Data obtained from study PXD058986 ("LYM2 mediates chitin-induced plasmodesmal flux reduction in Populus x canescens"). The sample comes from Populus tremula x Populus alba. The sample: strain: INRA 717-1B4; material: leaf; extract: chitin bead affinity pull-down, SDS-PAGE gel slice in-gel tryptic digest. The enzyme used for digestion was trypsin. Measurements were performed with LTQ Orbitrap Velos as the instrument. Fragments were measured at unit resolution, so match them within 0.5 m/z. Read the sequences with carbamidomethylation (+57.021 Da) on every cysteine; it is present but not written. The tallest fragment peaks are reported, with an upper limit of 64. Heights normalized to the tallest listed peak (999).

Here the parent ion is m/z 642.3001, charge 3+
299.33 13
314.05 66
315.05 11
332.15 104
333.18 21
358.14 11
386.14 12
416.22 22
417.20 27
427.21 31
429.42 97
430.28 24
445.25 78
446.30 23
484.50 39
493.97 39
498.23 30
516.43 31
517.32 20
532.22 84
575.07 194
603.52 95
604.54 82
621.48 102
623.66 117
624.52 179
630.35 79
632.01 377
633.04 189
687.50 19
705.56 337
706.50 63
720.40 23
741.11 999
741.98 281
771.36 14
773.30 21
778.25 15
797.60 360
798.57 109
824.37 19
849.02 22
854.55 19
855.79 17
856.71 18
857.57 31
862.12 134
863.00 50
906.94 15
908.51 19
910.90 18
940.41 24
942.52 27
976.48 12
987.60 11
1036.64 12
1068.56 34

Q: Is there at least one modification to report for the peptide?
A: Yes, namely oxidation on M6.

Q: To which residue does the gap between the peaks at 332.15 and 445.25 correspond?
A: The gap amounts to 113.10; the matching residue is leucine or isoleucine (L/I) at residue mass 113.08.

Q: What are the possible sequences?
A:
1. DSEIAM(ox)GGYQPYHLATR - 0.99

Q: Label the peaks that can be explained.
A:
m/z 857.57: y7
m/z 429.42: y7 2+
m/z 603.52: y10 2+
m/z 632.01: y11 2+
m/z 705.56: y12 2+
m/z 741.11: y13 2+
m/z 797.60: y14 2+
m/z 532.22: y14 3+
m/z 862.12: y15 2+
m/z 332.15: b3
m/z 445.25: b4
m/z 516.43: b5
m/z 720.40: b7
m/z 940.41: b9
m/z 1068.56: b10
m/z 314.05: b3-H2O
m/z 427.21: b4-H2O
m/z 498.23: b5-H2O
m/z 417.20: a4
m/z 575.07: y9 2+ or y15 3+
m/z 446.30: b4 iso1

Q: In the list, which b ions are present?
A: b3, b4, b5, b7, b9 and b10.